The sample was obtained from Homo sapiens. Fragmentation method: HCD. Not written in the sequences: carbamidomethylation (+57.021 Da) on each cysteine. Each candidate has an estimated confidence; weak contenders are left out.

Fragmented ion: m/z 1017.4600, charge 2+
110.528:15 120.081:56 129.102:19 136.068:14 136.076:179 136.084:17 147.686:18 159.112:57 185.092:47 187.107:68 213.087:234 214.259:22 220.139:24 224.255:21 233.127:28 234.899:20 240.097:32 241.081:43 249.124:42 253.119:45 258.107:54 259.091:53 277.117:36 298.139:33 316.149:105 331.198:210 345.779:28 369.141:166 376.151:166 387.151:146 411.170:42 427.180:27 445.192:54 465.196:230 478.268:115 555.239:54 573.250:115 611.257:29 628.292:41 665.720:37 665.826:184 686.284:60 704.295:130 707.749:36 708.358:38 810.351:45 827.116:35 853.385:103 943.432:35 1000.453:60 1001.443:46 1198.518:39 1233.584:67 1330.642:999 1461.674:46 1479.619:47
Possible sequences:
  SVEEQMPPWNQTEFPSK 0.90
Formula: C90H132N22O30S
Theoretical neutral mass: 2032.9200 Da
Precursor error: -7.2 ppm
Backbone bonds with an ion: 10 of 16
Source protein: Cell division cycle-associated protein 3 (CDCA3, Q99618)
Residues: 131-147
Observed mass: 2032.905 Da
Stretches of unproven order: S1-V2, P8-N10, T12-E13, P15-K17
Ion assignments:
110.528 15 unknown
120.081 56 imm. F
129.102 19 y1-H2O+
136.068 14 unknown
136.076 179 unknown
136.084 17 unknown
147.686 18 unknown
159.112 57 a2+
185.092 47 int PS
187.107 68 b2+
213.087 234 unknown
214.259 22 unknown
220.139 24 unknown
224.255 21 unknown
233.127 28 unknown
234.899 20 unknown
240.097 32 int EQ-H2O
241.081 43 int EE-H2O
249.124 42 int EF-CO
253.119 45 unknown
258.107 54 int EQ
259.091 53 int EE
277.117 36 int EF
298.139 33 b3-H2O+
316.149 105 b3+
331.198 210 y3+
345.779 28 unknown
369.141 166 int EEQ-H2O
376.151 166 unknown
387.151 146 int EEQ
411.170 42 unknown
427.180 27 b4-H2O+
445.192 54 b4+
465.196 230 unknown
478.268 115 y4+
555.239 54 b5-H2O+
573.250 115 b5+
611.257 29 unknown
628.292 41 unknown
665.720 37 unknown
665.826 184 y11++
686.284 60 b6-H2O+
704.295 130 b6+
707.749 36 unknown
708.358 38 y6+
810.351 45 unknown
827.116 35 unknown
853.385 103 unknown
943.432 35 unknown
1000.453 60 unknown
1001.443 46 unknown
1198.518 39 b10+
1233.584 67 y10+
1330.642 999 y11+
1461.674 46 y12+
1479.619 47 unknown